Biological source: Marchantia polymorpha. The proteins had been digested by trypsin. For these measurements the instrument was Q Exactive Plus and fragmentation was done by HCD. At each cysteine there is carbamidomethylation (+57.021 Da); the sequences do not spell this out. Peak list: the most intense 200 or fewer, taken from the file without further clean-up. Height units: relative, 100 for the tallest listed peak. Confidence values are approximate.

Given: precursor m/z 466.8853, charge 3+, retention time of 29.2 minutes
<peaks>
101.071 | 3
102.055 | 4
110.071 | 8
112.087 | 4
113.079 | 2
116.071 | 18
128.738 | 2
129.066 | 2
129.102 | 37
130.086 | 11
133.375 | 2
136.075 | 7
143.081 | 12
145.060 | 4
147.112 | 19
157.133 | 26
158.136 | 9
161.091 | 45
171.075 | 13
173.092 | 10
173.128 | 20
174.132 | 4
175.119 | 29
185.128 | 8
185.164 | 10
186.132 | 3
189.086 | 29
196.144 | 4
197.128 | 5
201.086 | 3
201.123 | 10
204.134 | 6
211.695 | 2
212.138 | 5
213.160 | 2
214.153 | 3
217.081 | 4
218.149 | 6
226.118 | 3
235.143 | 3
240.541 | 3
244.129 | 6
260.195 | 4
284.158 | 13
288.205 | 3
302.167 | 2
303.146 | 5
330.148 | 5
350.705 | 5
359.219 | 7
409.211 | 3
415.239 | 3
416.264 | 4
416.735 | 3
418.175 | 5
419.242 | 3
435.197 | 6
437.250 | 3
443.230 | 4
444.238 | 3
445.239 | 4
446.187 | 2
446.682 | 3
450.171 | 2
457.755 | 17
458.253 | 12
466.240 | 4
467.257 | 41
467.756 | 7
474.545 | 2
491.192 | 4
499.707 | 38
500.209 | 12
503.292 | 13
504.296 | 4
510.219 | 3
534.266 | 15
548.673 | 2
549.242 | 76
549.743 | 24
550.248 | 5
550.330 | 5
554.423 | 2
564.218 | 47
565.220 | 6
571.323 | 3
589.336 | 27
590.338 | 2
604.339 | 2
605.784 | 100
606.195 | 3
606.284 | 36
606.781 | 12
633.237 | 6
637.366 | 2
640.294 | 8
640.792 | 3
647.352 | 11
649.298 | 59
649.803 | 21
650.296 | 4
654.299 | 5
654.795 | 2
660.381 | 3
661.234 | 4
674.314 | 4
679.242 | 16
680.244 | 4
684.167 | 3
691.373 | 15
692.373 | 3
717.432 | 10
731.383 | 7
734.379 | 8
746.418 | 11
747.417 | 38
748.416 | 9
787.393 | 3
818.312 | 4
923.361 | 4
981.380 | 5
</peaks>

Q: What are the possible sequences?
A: TSLVYRN(deam)GGCDR - near certain

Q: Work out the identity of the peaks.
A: 112.09 -> immonium R-NH3 | 136.08 -> immonium Y | 161.09 -> a2 | 171.08 -> b2-H2O | 173.13 -> int(SL-CO) | 174.13 -> int(SL-CO) isotope | 175.12 -> y1 | 185.16 -> int(LV-CO) | 189.09 -> b2 | 201.12 -> int(SL) | 213.16 -> int(LV) | 217.08 -> y3-NH3++ | 284.16 -> b3-H2O | 302.17 -> b3 | 409.21 -> b7-H2O++ | 418.18 -> y7++ | 419.24 -> int(VYR) | 435.20 -> int(YRN(deam)) | 450.17 -> y3 | 491.19 -> y8-NH3++ | 499.71 -> y8++ | 500.21 -> y8++ isotope | 534.27 -> int(VYRN(deam)) | 549.24 -> y9++ | 549.74 -> y9++ isotope | 550.25 -> y9++ 2nd isotope | 564.22 -> y5 | 565.22 -> y5 isotope | 605.78 -> y10++ | 606.28 -> y10++ isotope | 606.78 -> y10++ 2nd isotope | 640.29 -> y11-H2O++ | 640.79 -> y11-H2O++ isotope | 649.30 -> y11++ | 649.80 -> y11++ isotope | 661.23 -> y6-H2O | 679.24 -> y6 | 680.24 -> y6 isotope | 818.31 -> y7-NH3 | 981.38 -> y8-NH3

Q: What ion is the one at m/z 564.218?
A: m/z 564.218 is identified as y5, representing the last 5 residues (GGCDR), charge 1+.